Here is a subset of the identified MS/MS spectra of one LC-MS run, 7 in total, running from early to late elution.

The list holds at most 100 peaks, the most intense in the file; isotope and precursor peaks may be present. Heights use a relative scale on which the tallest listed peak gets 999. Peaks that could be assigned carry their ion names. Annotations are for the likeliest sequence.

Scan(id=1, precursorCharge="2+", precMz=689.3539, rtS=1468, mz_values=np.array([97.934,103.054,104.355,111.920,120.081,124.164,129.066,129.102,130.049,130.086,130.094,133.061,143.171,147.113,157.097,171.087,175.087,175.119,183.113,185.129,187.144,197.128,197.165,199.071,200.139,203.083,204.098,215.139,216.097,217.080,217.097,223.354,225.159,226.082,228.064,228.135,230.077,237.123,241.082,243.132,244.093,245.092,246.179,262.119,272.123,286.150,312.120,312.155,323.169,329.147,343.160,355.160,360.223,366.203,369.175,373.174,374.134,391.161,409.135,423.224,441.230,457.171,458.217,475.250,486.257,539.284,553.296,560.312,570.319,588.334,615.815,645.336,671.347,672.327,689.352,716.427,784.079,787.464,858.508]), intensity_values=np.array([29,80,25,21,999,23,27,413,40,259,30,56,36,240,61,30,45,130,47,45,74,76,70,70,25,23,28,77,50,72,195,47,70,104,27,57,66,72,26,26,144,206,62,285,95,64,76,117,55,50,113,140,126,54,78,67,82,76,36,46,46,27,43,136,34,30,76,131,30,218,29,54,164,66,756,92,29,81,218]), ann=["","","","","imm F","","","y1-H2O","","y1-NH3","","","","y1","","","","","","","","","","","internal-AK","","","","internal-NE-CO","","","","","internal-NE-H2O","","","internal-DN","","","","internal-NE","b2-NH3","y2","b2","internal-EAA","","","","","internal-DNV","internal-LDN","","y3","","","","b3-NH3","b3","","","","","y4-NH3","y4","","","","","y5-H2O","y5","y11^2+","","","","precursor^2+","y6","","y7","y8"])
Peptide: FNEEAAKLDNVK
Assignment confidence: 99%
Next best: none in contention
Bond coverage: 11 of 11
Observed mass: 1376.693 Da
Residues whose order the peaks leave open: none

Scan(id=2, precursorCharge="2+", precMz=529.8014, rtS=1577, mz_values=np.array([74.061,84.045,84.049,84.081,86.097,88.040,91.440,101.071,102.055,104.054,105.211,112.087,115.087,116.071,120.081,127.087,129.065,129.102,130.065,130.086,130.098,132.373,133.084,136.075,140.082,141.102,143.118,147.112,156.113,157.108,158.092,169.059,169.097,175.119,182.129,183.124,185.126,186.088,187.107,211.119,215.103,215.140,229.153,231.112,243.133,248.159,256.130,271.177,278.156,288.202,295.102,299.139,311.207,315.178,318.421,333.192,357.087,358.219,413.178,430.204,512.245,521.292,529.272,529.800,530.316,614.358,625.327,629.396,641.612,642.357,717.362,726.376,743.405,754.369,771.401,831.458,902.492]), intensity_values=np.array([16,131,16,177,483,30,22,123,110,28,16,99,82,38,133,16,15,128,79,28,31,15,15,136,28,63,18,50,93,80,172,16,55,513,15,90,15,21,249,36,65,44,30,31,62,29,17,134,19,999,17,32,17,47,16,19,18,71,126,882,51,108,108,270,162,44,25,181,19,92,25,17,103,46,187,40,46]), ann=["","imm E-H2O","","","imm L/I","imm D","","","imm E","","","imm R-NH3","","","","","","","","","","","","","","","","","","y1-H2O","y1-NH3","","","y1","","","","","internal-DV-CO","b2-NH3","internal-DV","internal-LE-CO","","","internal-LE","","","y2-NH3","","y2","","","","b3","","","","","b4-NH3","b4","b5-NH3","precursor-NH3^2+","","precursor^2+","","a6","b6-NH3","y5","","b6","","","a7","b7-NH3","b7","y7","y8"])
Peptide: RASDVLEIR
Assignment confidence: 99%
Next best: none in contention
Bond coverage: 7 of 8
Observed mass: 1057.588 Da
Residues whose order the peaks leave open: V5-L6

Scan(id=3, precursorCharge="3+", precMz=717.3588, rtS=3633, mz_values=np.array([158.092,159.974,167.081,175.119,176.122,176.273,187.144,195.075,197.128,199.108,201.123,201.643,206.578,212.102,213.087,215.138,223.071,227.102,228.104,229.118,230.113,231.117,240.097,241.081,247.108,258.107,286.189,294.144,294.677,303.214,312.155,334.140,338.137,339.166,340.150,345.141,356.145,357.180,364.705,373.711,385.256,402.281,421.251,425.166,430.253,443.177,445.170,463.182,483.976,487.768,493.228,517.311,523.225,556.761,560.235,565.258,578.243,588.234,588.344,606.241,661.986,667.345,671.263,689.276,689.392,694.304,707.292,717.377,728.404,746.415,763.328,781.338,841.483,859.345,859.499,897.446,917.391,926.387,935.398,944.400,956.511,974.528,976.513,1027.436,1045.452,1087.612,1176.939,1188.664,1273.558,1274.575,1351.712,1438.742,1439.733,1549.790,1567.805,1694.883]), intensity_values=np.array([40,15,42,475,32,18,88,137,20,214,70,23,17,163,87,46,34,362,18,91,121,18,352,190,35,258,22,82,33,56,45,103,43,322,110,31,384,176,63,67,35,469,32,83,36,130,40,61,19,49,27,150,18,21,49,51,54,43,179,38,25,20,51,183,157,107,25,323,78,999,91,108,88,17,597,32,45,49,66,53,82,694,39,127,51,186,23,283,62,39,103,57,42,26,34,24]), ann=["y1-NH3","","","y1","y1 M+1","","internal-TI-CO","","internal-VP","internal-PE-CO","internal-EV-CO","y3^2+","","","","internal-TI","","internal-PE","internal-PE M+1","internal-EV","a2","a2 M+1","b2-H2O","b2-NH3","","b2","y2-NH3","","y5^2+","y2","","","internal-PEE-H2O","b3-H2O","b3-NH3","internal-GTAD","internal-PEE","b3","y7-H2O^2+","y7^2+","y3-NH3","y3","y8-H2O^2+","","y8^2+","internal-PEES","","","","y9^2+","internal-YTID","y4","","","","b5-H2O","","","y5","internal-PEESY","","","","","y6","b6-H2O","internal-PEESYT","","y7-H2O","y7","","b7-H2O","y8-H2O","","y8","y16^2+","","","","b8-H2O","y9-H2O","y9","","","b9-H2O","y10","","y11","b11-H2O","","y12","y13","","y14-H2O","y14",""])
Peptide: QEVPEESYTIDLGTADVKR
Assignment confidence: 99%
Next best: none in contention
Bond coverage: 16 of 18
Observed mass: 2149.055 Da
Residues whose order the peaks leave open: Q1-E2, P4-E5

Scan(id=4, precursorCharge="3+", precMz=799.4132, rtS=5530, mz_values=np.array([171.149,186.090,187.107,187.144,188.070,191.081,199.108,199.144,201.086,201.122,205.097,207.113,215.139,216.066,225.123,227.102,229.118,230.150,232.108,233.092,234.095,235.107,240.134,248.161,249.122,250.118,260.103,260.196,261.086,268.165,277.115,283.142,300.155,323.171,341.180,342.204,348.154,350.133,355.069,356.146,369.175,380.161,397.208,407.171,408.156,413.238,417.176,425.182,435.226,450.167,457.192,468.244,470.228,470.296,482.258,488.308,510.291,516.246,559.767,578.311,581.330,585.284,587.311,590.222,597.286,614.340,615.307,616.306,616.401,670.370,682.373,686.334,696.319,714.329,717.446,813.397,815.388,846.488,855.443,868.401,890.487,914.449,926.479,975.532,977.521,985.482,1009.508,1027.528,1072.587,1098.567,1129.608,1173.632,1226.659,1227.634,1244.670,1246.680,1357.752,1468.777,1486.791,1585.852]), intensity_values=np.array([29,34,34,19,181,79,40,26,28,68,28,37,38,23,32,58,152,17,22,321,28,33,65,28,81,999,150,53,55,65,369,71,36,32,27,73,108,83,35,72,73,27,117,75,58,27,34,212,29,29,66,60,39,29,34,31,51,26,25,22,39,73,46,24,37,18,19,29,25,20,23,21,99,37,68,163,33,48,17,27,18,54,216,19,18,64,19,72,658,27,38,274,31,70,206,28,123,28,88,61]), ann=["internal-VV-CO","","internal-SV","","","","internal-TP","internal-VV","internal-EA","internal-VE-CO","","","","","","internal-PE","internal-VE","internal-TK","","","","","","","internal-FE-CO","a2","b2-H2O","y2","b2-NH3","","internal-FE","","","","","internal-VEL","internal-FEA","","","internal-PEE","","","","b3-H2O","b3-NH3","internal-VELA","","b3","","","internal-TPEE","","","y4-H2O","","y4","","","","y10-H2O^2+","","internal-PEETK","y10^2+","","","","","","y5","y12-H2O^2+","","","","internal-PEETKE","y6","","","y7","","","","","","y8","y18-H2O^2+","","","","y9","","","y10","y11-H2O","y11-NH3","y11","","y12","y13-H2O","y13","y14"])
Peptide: NYFEASVVELATPEETKEVLK
Assignment confidence: 99%
Next best: none in contention
Bond coverage: 13 of 20
Observed mass: 2395.218 Da
Residues whose order the peaks leave open: N1-F3, E4-V7, E18-V19, L20-K21

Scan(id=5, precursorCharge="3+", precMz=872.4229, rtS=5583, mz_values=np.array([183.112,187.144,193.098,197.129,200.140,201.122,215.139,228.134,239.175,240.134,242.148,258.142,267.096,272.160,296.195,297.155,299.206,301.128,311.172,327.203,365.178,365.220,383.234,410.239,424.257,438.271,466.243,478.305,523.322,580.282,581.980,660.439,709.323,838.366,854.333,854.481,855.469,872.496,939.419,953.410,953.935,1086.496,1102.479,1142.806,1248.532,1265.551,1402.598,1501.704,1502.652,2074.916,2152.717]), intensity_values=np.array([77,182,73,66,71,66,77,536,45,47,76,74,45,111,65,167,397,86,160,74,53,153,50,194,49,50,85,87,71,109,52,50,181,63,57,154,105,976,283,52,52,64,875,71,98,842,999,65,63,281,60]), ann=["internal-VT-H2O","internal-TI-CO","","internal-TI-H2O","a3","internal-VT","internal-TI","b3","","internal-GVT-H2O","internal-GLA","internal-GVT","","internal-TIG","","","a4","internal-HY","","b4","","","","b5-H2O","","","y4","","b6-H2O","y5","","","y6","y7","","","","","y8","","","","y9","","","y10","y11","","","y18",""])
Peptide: LGGVTIGLAMNSVHYYTEENGYAR
Assignment confidence: 90%
Next best: none in contention
Bond coverage: 11 of 23
Observed mass: 2614.247 Da
Residues whose order the peaks leave open: L1-G3, T5-I6, G7-V13, G21-R24

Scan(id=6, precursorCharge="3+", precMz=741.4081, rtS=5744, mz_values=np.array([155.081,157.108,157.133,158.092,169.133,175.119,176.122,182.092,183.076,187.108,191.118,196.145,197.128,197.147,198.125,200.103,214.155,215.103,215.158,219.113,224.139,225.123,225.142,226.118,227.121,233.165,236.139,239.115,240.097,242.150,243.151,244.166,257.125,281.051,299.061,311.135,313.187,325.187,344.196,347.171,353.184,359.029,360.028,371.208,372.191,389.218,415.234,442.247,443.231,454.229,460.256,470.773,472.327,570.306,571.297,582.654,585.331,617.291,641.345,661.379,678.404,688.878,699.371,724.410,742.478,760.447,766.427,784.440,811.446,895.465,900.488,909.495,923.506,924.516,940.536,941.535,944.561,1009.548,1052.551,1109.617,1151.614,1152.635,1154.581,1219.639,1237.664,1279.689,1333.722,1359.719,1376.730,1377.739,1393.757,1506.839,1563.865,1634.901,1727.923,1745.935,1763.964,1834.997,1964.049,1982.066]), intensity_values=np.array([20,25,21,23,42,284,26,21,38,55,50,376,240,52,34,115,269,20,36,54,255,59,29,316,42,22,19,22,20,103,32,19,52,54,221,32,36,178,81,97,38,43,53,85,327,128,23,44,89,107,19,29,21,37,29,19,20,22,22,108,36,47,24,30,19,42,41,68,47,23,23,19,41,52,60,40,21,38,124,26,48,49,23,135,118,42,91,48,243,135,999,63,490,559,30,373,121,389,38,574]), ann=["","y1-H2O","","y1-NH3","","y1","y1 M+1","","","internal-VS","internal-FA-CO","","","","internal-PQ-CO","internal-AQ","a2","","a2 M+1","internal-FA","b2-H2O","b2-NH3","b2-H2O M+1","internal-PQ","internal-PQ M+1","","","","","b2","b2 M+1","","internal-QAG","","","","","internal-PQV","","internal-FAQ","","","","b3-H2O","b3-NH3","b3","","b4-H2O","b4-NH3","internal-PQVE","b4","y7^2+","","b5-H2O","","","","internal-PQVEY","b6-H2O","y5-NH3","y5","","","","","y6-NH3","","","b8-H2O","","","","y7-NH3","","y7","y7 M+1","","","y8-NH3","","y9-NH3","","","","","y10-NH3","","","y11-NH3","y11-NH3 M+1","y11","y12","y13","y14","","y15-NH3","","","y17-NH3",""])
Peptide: QLFAQAGLPQVEYVSFIRR
Assignment confidence: 99%
Next best: none in contention
Bond coverage: 10 of 18
Observed mass: 2221.202 Da
Residues whose order the peaks leave open: Q1-L2, P9-E12, Y13-V14, S15-R18

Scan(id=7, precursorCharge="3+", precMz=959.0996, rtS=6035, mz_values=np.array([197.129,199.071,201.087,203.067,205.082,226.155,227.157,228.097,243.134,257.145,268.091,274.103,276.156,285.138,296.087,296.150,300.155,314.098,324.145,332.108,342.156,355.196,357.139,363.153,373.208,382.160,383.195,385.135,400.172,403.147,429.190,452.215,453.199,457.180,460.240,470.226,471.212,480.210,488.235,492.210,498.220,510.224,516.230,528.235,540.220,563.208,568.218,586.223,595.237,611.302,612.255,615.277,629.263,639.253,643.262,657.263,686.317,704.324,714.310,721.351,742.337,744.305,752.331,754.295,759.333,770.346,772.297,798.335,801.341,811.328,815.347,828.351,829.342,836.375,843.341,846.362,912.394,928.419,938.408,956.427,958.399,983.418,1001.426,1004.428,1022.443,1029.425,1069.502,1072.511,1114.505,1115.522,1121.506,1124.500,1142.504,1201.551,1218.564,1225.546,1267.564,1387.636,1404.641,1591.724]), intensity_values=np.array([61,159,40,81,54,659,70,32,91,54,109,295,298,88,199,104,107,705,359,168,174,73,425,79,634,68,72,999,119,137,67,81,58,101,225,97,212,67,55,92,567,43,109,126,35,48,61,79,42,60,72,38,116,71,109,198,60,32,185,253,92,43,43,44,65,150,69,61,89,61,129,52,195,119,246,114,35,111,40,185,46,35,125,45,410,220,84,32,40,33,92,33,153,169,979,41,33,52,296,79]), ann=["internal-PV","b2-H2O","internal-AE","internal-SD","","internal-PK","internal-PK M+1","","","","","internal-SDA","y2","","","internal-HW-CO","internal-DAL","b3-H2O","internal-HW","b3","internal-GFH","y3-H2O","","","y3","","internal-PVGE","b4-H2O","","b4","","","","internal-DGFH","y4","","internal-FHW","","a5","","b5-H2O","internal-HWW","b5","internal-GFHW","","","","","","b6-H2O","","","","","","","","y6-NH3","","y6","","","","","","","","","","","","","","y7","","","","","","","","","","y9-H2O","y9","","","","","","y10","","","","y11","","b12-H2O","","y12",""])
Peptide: ESDALLAEDGFHWWPVGEDNFSPKE
Assignment confidence: 99%
Next best: none in contention
Bond coverage: 12 of 24
Observed mass: 2874.277 Da
Residues whose order the peaks leave open: E1-D3, L6-W13, G17-E18, N20-F21, K24-E25

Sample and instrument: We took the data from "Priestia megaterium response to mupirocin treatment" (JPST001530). This one is from Priestia megaterium NBRC 15308 = ATCC 14581. The study examines the expression of two isoleucyl-tRNA synthetase genes (ileS1, constitutive; ileS2, stress-induced and conferring mupirocin resistance) in Priestia megaterium. Cells were grown under control conditions and with mupirocin, and their proteomes were analysed. Recorded for this sample: strain: NBRC 15308 (ATCC 14581). The proteins had been digested by trypsin. The mass spectrometer used for acquisition was Q Exactive.